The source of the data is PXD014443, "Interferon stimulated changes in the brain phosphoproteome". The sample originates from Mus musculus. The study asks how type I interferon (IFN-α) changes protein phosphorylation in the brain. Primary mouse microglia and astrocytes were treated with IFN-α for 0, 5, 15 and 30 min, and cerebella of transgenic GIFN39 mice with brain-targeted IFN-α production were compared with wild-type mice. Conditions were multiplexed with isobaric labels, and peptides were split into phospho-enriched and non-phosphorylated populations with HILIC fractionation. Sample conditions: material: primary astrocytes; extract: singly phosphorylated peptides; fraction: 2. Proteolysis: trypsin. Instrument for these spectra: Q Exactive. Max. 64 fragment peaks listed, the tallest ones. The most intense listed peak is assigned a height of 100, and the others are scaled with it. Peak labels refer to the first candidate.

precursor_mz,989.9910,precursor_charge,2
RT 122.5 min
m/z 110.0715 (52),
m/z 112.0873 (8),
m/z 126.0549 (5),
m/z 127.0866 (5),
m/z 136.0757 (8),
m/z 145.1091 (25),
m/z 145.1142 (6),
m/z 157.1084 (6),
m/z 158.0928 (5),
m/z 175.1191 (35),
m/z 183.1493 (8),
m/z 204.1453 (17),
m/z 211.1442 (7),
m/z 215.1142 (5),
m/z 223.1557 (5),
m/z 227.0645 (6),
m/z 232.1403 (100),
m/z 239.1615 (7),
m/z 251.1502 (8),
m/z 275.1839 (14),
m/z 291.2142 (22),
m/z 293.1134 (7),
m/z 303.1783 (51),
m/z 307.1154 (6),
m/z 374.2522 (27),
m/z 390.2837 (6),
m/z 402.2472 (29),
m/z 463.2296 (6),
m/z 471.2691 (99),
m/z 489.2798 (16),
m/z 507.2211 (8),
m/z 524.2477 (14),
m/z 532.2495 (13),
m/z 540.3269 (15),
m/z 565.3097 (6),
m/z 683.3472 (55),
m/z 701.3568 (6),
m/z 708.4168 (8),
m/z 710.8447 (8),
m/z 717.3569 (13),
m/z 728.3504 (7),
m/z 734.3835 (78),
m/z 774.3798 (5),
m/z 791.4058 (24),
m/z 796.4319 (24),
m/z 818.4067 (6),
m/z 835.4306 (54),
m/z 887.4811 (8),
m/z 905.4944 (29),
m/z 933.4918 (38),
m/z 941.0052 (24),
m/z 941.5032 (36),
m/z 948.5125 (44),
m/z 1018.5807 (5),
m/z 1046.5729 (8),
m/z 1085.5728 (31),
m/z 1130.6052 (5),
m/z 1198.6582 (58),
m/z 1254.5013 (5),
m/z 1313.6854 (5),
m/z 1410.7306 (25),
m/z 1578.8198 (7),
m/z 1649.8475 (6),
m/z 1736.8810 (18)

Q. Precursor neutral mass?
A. 1977.967 Da, found by subtracting 1.00728 from the m/z and multiplying the difference by 2.

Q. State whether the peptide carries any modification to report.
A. The answer is yes: an iTRAQ 4-plex tag on the N-terminus and phosphorylation on S4.

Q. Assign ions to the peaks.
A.
175.1191: y1 +R
524.2477: y4 +YEG
734.3835: y6 +PI
835.4306: y7 +T
948.5125: y8 +I
1085.5728: y9 +H
1198.6582: y10 +L
1313.6854: y11 +D
1410.7306: y12 +P
232.1403: b1 +[iTRAQ4plex]-S
303.1783: b2 +A
402.2472: b3 +V
157.1084: y1-H2O
158.0928: y1-NH3
215.1142: y2-NH3
507.2211: y4-NH3
717.3569: y6-NH3
818.4067: y7-NH3
1578.8198: y14-H3PO4
471.2691: b4-H3PO4
683.3472: b6-H3PO4
796.4319: b7-H3PO4
933.4918: b8-H3PO4
1046.5729: b9-H3PO4
204.1453: a1
275.1839: a2
374.2522: a3
941.0052: parent-H3PO4++
183.1493: internal PI-CO
211.1442: internal PI
223.1557: internal LH-CO
251.1502: internal LH
293.1134: internal YE
463.2296: internal PDLH
110.0715: imm. H
112.0873: imm. R-NH3
136.0757: imm. Y
145.1091: tag ion
941.5032: parent-H3PO4++ M+1

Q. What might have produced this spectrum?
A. [iTRAQ4plex]-SAVS[Phospho]PDLHITPIYEGR
Assignment confidence: 99%
Close rivals: none